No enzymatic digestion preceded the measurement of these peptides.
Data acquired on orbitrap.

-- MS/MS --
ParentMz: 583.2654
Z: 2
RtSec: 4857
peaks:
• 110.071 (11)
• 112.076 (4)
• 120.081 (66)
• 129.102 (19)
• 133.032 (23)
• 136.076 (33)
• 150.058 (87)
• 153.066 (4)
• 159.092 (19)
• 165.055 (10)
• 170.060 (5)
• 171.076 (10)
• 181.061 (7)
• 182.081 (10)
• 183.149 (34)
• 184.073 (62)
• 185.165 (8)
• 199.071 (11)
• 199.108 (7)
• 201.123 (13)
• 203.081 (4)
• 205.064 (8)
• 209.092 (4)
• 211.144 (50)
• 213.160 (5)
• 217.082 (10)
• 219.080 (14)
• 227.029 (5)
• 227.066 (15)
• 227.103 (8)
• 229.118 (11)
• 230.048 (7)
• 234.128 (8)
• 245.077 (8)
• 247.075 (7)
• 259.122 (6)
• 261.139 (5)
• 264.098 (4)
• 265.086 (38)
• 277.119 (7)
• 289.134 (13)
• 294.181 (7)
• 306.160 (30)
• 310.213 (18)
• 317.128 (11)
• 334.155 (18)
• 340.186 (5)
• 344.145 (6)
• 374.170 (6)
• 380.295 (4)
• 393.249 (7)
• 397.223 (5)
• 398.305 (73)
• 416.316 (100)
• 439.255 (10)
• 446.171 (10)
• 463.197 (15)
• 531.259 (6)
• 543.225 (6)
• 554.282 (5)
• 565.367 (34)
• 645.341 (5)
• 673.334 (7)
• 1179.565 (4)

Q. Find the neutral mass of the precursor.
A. A neutral mass of 1164.516 Da follows from (m/z − 1.00728) × 2.

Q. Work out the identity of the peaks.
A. y_1 at 150.058, y_2 at 265.086, b_2 at 334.155, b_3 at 463.197, b_5 at 673.334, y_2-H2O at 247.075, a_2 at 306.160, a_5 at 645.341, internal PLV at 310.213, internal EPL at 340.186, internal VED at 344.145, internal FEP at 374.170, internal EPLV at 439.255, internal PLVED at 554.282, immonium F at 120.081, immonium W at 159.092

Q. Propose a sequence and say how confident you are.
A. WFEPLVEDM, 99%